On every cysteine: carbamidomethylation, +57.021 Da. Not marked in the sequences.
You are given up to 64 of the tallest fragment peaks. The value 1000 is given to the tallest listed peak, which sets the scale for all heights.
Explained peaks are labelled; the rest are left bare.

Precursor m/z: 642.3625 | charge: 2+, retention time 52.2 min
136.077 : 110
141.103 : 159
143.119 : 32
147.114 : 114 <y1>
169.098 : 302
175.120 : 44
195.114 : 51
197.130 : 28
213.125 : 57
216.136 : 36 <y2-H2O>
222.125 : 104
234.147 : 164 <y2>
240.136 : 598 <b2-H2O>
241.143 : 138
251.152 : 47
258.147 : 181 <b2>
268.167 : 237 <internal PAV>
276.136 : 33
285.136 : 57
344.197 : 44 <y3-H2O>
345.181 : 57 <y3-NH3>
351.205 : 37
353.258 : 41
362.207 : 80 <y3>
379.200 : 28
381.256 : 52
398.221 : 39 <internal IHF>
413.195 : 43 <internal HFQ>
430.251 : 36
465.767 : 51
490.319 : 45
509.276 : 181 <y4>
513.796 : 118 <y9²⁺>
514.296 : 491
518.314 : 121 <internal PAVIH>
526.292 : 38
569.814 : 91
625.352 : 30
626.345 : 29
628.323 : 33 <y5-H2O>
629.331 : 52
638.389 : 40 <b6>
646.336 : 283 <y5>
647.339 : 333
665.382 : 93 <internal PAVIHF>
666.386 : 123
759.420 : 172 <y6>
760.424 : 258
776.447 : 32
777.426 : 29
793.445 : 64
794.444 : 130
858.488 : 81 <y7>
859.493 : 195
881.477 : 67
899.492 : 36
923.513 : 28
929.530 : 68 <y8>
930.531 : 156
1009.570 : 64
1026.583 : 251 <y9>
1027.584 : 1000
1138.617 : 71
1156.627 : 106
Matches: {"KEPAVIHFQSK": "99%"}
Modifications: none
Calculated monoisotopic mass: 1282.7034 Da
Error: +5.5 ppm
Share of listed intensity explained: 38%
Bond coverage: 9 of 10
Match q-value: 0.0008
Specificity: one end was not made by the enzyme
Order taken from the database: K1-E2

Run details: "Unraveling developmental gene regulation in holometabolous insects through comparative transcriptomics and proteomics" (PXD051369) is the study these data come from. Sampled organism(s): Bombyx mori. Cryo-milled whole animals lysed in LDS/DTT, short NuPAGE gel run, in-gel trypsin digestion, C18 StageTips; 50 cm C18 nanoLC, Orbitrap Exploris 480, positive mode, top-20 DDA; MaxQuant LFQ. Experimental condition: material: whole animal; time: egg, freshly laid (white); stage: egg. Proteins were digested with trypsin. Spectra were acquired by HCD fragmentation; the instrument was Orbitrap Exploris 480.